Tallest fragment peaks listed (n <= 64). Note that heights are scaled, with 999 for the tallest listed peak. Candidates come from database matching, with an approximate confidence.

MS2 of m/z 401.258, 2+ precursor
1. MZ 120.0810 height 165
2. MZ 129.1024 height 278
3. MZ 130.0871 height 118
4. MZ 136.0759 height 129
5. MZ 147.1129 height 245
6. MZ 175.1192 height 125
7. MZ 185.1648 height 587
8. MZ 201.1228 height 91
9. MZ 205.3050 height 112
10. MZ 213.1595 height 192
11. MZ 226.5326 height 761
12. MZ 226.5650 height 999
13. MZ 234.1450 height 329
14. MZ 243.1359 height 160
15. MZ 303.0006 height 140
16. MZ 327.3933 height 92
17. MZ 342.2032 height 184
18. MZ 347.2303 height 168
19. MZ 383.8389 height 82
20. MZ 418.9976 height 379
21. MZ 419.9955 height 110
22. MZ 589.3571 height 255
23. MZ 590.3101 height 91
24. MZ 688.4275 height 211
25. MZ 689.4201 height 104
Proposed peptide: LVELISK
Estimated probability: 0.98
Alternative assignments: none found
Mods: none
Explained intensity: 42%
Explained peaks:
129.1024,y1-H2O+
130.0871,y1-NH3+
147.1129,y1+
185.1648,a2+
213.1595,b2+
234.1450,y2+
342.2032,b3+
347.2303,y3+
589.3571,y5+
688.4275,y6+

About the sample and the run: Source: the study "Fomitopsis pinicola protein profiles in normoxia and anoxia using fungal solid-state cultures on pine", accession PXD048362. In terms of species, the sample is from Fomitopsis pinicola. Digestion protease: trypsin. The instrument was Orbitrap Exploris 480.